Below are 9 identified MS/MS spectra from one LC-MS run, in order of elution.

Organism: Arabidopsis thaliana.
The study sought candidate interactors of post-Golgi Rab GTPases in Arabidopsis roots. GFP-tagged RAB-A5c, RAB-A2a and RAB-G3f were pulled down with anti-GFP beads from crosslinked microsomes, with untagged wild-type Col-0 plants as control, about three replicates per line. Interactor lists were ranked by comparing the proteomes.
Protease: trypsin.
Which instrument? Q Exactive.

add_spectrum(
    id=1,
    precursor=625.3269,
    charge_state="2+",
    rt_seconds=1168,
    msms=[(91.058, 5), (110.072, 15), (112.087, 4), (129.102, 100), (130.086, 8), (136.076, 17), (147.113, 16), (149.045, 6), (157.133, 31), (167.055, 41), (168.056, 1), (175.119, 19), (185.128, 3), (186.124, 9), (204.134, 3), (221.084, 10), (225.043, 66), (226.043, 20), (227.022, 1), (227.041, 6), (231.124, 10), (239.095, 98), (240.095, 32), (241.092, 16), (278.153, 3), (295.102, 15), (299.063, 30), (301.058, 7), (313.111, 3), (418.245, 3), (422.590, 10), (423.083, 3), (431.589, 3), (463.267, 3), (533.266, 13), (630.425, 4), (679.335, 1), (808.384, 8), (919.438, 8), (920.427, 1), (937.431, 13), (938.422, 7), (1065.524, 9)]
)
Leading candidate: AIKEESEGKMK
Probability: 99%
Marked peaks: 129.10 (y1-H2O), 130.09 (y1-NH3), 147.11 (y1), 157.13 (a2), 185.13 (b2), 278.15 (y2), 463.27 (y4), 533.27 (y9++), 679.34 (y6), 808.38 (y7), 937.43 (y8), 1065.52 (y9)

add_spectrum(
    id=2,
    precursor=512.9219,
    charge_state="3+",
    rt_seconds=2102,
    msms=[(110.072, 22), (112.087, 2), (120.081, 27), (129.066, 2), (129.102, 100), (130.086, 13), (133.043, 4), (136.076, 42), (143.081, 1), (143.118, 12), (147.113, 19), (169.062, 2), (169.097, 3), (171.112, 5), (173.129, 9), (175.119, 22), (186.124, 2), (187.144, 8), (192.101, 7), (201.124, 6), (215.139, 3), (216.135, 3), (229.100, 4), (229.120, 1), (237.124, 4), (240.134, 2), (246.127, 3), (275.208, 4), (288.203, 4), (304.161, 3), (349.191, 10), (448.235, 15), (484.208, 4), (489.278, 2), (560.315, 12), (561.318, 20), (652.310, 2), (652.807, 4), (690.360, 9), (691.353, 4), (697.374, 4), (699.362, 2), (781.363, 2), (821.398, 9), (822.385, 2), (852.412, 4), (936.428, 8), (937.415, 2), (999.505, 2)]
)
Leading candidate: SKQEKDMEIC(cam)IR
Probability: 98%
Marked peaks: 112.09 (immonium R-NH3), 133.04 (immonium C(cam)), 175.12 (y1), 216.14 (b2), 237.12 (b4++), 288.20 (y2), 448.24 (y3), 561.32 (y4), 652.31 (y10-H2O++), 652.81 (y10-NH3++), 690.36 (y5), 821.40 (y6), 936.43 (y7)

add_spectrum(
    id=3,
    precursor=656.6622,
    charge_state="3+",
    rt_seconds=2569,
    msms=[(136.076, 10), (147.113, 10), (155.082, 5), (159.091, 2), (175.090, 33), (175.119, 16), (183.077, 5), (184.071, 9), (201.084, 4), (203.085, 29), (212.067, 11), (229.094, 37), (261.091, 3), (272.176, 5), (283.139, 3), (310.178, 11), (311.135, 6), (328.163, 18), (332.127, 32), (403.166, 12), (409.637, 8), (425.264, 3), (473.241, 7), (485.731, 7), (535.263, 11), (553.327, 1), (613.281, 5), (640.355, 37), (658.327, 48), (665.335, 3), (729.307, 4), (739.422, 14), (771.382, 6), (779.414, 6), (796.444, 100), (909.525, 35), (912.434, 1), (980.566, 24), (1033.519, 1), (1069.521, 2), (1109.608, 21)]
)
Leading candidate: NNVVPDHNQHIQVYYK
Probability: 90%
Marked peaks: 136.08 (immonium Y), 147.11 (y1), 212.07 (b2-NH3), 229.09 (b2), 310.18 (y2), 311.14 (b3-NH3), 328.16 (b3), 473.24 (y3), 665.34 (y10++), 771.38 (y12++)
Probable co-eluting peptide: AMEALGVSQHIR (2+), giving 175.12 (y1), 203.09 (b2), 332.13 (b3), 403.17 (b4), 425.26 (y3), 640.36 (y5), 739.42 (y6), 796.44 (y7), 909.53 (y8), 980.57 (y9), 1109.61 (y10)

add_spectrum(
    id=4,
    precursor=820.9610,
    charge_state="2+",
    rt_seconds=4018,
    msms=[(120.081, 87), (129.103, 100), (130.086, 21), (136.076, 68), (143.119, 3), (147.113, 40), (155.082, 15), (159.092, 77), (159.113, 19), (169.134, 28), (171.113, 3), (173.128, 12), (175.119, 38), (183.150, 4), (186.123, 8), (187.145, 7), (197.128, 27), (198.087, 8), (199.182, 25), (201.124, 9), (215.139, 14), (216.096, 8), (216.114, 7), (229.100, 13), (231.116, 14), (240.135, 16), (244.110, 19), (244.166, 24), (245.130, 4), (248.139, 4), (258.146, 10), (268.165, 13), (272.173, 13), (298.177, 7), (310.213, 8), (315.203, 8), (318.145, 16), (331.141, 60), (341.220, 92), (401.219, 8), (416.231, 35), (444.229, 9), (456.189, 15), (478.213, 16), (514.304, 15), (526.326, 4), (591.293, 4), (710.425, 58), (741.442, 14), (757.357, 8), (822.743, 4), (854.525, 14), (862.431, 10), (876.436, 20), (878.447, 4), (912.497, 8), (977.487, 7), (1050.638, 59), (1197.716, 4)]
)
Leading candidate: ISGWFPVLGASGKPPK
Probability: 99%
Marked peaks: 120.08 (immonium F), 129.10 (y1-H2O), 130.09 (y1-NH3), 147.11 (y1), 159.09 (immonium W), 173.13 (a2), 201.12 (b2), 240.14 (b3-H2O), 244.17 (y2), 258.15 (b3), 310.21 (int(PVL)), 331.14 (int(SGW)), 341.22 (y3), 416.23 (a4), 444.23 (b4), 478.21 (int(SGWF)), 591.29 (b5), 741.44 (y8), 854.53 (y9), 1050.64 (y11), 1197.72 (y12)

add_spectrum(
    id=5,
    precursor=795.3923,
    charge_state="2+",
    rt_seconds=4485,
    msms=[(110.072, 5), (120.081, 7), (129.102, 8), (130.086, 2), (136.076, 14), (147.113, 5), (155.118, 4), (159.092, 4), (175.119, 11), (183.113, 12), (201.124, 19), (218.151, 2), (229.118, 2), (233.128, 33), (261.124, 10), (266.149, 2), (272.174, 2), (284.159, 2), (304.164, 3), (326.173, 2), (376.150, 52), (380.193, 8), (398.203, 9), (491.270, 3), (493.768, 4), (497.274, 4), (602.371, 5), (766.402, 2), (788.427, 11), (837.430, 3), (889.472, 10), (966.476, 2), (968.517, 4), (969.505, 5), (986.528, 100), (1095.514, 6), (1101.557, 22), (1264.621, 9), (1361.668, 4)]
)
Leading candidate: DLPYDPTGELNSLR
Probability: 99%
Marked peaks: 136.08 (immonium Y), 175.12 (y1), 201.12 (a2), 229.12 (b2), 233.13 (int(PY-CO)), 261.12 (int(PY)), 326.17 (b3), 376.15 (int(PYD)), 493.77 (y9++), 602.37 (y5), 788.43 (y7), 889.47 (y8), 968.52 (y9-H2O), 969.51 (y9-NH3), 986.53 (y9), 1101.56 (y10), 1264.62 (y11), 1361.67 (y12)

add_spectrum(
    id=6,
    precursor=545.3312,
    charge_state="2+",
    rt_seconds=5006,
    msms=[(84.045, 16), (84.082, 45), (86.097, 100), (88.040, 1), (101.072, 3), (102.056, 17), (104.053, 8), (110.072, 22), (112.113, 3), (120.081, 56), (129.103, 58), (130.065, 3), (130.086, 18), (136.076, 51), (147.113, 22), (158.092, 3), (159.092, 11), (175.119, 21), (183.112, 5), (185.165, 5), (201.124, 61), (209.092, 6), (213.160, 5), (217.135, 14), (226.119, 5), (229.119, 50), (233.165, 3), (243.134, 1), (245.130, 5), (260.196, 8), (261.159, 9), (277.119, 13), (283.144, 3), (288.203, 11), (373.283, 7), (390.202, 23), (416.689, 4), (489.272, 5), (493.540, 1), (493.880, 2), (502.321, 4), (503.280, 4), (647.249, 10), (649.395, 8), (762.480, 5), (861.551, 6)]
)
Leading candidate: VEVLFELIK
Probability: 99%
Marked peaks: 84.05 (immonium E-H2O), 84.08 (immonium K-NH3), 86.10 (immonium L/I), 102.06 (immonium E), 120.08 (immonium F), 129.10 (y1-H2O), 130.09 (y1-NH3), 147.11 (y1), 185.17 (int(VL-CO)), 201.12 (a2), 213.16 (int(VL)), 229.12 (b2), 233.17 (int(LF-CO)), 243.13 (int(EL)), 260.20 (y2), 261.16 (int(LF)), 277.12 (int(FE)), 373.28 (y3), 390.20 (int(LFE)), 489.27 (int(EVLF)), 502.32 (y4), 649.40 (y5), 762.48 (y6), 861.55 (y7)

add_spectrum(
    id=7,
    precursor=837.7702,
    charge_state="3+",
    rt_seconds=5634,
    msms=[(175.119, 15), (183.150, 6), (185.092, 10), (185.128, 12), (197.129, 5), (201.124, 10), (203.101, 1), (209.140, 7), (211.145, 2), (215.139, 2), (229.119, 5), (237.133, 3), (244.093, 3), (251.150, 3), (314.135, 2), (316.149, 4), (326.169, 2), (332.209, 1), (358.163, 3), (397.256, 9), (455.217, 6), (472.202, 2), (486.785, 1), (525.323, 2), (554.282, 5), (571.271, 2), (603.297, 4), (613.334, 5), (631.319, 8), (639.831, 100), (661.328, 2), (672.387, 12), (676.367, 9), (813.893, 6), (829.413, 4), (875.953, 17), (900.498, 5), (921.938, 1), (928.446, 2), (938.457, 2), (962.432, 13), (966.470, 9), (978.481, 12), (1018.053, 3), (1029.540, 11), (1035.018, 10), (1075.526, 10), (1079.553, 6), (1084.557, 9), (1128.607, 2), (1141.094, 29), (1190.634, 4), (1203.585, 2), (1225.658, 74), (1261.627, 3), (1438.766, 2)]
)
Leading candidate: AITTESIDLENVPVEEVFQHLK
Probability: 90%
Marked peaks: 185.13 (b2), 316.15 (int(SID)), 326.17 (int(PVE)), 358.16 (int(DLE)), 397.26 (y3), 455.22 (int(PVEE)), 472.20 (int(DLEN)), 525.32 (y4), 554.28 (int(PVEEV)), 603.30 (b6), 613.33 (y10++), 672.39 (y5), 900.50 (y7), 1029.54 (y8), 1128.61 (y9), 1225.66 (y10), 1438.77 (y12)

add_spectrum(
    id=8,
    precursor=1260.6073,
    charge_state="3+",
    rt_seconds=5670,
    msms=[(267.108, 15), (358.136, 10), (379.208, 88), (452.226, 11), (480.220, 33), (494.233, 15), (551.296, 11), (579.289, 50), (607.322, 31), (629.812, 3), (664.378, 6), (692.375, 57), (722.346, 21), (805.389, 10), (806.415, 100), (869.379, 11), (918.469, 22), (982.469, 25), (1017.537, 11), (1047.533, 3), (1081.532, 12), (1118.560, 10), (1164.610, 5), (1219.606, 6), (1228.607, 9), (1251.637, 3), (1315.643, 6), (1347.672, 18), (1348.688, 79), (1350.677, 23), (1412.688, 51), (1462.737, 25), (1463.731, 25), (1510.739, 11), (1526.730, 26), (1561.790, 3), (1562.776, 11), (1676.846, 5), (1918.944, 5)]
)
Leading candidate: HEGGVVINPGSATGAYSSINQDVNPSFVLM(ox)DIDGFR
Probability: 99%
Marked peaks: 267.11 (b2), 358.14 (int(NQD)), 379.21 (y3), 452.23 (a5), 480.22 (b5), 494.23 (y4), 551.30 (a6), 579.29 (b6), 607.32 (y5), 629.81 (b14-H2O++), 664.38 (a7), 692.38 (b7), 722.35 (y6), 805.39 (y7-CH4SO), 806.42 (b8), 869.38 (y7), 918.47 (y8-CH4SO), 982.47 (y8), 1017.54 (y9-CH4SO), 1047.53 (b11), 1081.53 (y9), 1118.56 (b12), 1164.61 (y10-CH4SO), 1219.61 (b13), 1228.61 (y10), 1251.64 (y11-CH4SO), 1315.64 (y11), 1347.67 (b15), 1348.69 (y12-CH4SO), 1412.69 (y12), 1462.74 (y13-CH4SO), 1463.73 (y13-CH4SO M+1), 1510.74 (b16), 1526.73 (y13)

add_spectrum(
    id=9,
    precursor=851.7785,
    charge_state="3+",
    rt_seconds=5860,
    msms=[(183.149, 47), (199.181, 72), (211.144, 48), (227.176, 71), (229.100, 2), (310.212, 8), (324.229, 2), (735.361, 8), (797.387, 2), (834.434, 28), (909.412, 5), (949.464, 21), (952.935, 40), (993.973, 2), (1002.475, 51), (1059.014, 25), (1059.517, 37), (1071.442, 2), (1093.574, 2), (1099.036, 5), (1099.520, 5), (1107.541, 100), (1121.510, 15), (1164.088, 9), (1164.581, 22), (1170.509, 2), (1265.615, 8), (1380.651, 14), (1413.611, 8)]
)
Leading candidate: LLLPLVSTFRYEGDDVNMMLAR
Probability: 99%
Marked peaks: 183.15 (int(LP-CO)), 199.18 (a2), 211.14 (int(LP)), 227.18 (b2), 310.21 (int(PLV)), 324.23 (int(LLP)), 735.36 (y6), 834.43 (y7), 909.41 (y15++), 949.46 (y8), 952.94 (y16++), 993.97 (y17-NH3++), 1002.48 (y17++), 1059.01 (y18++), 1059.52 (y18++ M+1), 1099.04 (y19-NH3++), 1107.54 (y19++), 1121.51 (y10), 1164.09 (y20++), 1164.58 (y20++ M+1), 1413.61 (y12)